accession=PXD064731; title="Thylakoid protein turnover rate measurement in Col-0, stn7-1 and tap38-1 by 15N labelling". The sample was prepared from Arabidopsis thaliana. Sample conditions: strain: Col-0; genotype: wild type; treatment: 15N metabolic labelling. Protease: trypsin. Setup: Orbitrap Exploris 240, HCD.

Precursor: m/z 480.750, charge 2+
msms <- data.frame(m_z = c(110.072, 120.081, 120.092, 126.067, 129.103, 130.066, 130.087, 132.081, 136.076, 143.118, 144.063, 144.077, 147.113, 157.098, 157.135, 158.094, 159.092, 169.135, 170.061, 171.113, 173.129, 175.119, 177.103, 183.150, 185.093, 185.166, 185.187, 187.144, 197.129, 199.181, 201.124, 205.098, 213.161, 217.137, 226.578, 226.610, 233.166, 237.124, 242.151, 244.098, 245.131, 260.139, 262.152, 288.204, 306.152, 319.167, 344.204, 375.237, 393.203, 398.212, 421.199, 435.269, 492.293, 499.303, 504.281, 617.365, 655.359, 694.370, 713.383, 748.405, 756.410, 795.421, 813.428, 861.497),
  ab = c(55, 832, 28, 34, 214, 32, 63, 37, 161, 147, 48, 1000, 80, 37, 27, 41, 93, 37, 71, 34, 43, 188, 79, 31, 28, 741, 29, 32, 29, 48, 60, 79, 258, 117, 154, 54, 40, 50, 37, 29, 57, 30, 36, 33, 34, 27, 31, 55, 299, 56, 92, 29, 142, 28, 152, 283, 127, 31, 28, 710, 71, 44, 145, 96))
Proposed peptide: FGTYGFLR, probability 99%
Formula: C47H65N11O11
Theoretical neutral mass: 959.4865 Da
Explained intensity: 26%
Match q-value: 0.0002
Measured neutral mass: 959.485 Da
Order taken from the database: none
Peak assignments: 120.081 imm. F, 136.076 imm. Y, 158.094 y1-NH3, 175.119 y1, 177.103 a2, 205.098 b2, 288.204 y2, 398.212 y7-H2O++, 435.269 y3, 492.293 y4, 655.359 y5, 756.410 y6, 795.421 y7-H2O, 813.428 y7
Probably mixed in: VIMLELSR/2 at m/z 480.78, with 213.161 b2, 262.152 y2, 344.204 b3, 375.237 y3, 504.281 y4, 617.365 y5, 748.405 y6